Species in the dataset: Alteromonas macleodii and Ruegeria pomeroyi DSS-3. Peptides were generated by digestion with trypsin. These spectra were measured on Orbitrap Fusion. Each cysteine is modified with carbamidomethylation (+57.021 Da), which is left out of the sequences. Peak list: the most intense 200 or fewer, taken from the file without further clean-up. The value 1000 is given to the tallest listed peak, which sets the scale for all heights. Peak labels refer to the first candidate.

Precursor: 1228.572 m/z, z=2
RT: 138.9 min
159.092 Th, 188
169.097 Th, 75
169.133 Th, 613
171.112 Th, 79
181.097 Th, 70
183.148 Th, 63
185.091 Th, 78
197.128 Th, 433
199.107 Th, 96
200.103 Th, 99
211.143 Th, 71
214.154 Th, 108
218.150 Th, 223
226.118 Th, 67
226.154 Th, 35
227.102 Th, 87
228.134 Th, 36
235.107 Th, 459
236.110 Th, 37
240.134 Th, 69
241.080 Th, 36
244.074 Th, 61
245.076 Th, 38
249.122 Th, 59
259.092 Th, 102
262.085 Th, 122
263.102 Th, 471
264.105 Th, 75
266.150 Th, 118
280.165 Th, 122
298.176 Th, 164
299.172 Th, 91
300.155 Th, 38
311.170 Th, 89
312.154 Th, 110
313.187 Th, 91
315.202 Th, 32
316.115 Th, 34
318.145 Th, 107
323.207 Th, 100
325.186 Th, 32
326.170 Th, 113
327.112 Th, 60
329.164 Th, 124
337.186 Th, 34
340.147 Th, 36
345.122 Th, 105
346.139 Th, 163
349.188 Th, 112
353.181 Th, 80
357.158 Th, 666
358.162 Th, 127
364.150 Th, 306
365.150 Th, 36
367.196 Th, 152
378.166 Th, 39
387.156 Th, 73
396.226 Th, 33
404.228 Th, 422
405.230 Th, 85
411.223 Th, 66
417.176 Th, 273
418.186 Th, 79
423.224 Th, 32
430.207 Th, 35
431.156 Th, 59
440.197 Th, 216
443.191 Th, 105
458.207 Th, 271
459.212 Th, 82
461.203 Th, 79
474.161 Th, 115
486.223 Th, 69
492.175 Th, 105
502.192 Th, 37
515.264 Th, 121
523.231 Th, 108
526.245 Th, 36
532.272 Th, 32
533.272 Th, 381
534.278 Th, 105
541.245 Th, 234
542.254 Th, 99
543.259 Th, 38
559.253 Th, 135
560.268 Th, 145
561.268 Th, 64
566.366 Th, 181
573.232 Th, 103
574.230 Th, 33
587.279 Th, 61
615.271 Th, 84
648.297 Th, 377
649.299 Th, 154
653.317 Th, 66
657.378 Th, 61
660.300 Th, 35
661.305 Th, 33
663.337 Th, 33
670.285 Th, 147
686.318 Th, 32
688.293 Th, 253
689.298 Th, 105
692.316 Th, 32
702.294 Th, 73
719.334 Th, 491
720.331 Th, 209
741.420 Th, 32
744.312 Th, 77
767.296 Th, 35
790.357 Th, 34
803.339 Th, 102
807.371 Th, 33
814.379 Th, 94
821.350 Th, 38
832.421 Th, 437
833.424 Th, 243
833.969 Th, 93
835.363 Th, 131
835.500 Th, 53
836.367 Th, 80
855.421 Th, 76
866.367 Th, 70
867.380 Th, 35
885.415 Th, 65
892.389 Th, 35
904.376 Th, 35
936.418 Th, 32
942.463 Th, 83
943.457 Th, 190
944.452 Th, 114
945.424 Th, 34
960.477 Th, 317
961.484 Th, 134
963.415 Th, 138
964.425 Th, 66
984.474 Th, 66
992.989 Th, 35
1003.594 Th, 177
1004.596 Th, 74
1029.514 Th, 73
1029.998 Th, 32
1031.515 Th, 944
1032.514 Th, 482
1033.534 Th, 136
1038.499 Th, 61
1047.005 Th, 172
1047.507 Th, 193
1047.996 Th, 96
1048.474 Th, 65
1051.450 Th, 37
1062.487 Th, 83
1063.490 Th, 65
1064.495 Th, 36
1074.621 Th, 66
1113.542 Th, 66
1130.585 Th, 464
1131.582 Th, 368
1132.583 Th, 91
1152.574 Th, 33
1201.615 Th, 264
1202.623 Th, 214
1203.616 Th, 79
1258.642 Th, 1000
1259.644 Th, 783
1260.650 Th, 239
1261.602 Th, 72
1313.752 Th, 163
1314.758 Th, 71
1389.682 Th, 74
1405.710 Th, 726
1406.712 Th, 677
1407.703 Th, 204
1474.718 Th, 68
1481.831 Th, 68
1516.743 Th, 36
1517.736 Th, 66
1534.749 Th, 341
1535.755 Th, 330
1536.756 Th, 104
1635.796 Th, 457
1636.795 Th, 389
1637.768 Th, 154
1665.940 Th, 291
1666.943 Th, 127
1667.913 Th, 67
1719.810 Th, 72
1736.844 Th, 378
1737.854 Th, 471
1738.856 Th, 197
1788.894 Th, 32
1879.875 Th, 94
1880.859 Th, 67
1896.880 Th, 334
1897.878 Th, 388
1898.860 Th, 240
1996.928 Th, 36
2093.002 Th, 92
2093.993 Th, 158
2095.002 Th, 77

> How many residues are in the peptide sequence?
Peptide length = 22 residues.

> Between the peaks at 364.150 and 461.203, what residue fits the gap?
Gap 97.053: proline (P), residue mass 97.053.

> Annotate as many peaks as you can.
| m/z | ion |
|---|---|
| 218.15 | y2 |
| 404.23 | y3 |
| 533.27 | y4 |
| 648.30 | y5 |
| 719.33 | y6 |
| 832.42 | y7 |
| 960.48 | y8 |
| 1031.52 | y9 |
| 1130.59 | y10 |
| 1201.62 | y11 |
| 1258.64 | y12 |
| 1405.71 | y13 |
| 1534.75 | y14 |
| 1635.80 | y15 |
| 1736.84 | y16 |
| 1896.88 | y17 |
| 2093.00 | y19 |
| 1047.01 | y19^2 |
| 263.10 | b2 |
| 364.15 | b3 |
| 461.20 | b4 |
| 560.27 | b5 |
| 821.35 | b7 |
| 1051.45 | b9 |
| 515.26 | y4-H2O |
| 942.46 | y8-H2O |
| 943.46 | y8-NH3 |
| 1516.74 | y14-H2O |
| 1517.74 | y14-NH3 |
| 1038.50 | y19-NH3^2 |
| 346.14 | b3-H2O |
| 443.19 | b4-H2O |
| 702.29 | b6-H2O |
| 803.34 | b7-H2O |
| 904.38 | b8-H2O |
| 1719.81 | b16-H2O |
| 235.11 | a2 |
| 169.13 | int PV-CO |
| 171.11 | int AV |
| 181.10 | int TP-H2O |
| 197.13 | int PV |
| 199.11 | int TP |
| 200.10 | int AQ |
| 228.13 | int GAV |
| 244.07 | int CT-H2O |
| 245.08 | int DE |
| 249.12 | int FT |
| 262.09 | int CT |
| 280.17 | int TPV-H2O |
| 298.18 | int TPV |
| 299.17 | int VAQ |
| 300.16 | int LAD |
| 313.19 | int AQL |
| 316.12 | int ADE |
| 357.16 | int PVC |
| 378.17 | int TEF |
| 431.16 | int DEW |
| 458.21 | int TPVC |
| 492.18 | int CTTE |
| 502.19 | int ADEW |
| 559.25 | int PVCTT |
| 688.29 | int PVCTTE |
| 159.09 | imm. W |
| 236.11 | a2 M+1 |
| 264.11 | b2 M+1 |
| 358.16 | int PVC M+1 |
| 365.15 | b3 M+1 |
| 405.23 | y3 M+1 |
| 459.21 | int TPVC M+1 |
| 534.28 | y4 M+1 |
| 561.27 | b5 M+1 |
| 649.30 | y5 M+1 |
| 689.30 | int PVCTTE M+1 |
| 833.42 | y7 M+1 |
| 961.48 | y8 M+1 |
| 1032.51 | y9 M+1 |
| 1047.51 | y19^2 M+1 |
| 1131.58 | y10 M+1 |
| 1132.58 | y10 M+2 |
| 1202.62 | y11 M+1 |
| 1203.62 | y11 M+2 |
| 1259.64 | y12 M+1 |
| 1260.65 | y12 M+2 |
| 1406.71 | y13 M+1 |
| 1407.70 | y13 M+2 |
| 1535.76 | y14 M+1 |
| 1536.76 | y14 M+2 |
| 1636.80 | y15 M+1 |
| 1737.85 | y16 M+1 |
| 1738.86 | y16 M+2 |
| 1897.88 | y17 M+1 |
| 2093.99 | y19 M+1 |
| 2095.00 | y19 M+2 |

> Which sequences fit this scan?
DFTPVCTTEFGAVAQLADEWAK
Estimated probability: 99%

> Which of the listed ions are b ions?
b2, b3, b4, b5, b7 and b9.

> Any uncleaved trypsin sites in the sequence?
Missed sites: 0.

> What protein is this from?
Alkyl hydroperoxide reductase C (SPO3383, Q5LN29, Ruegeria pomeroyi), residues 40 to 61.

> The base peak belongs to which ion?
m/z 1258.642 corresponds to y12, i.e. the last 12 residues (GAVAQLADEWAK), charge 1+.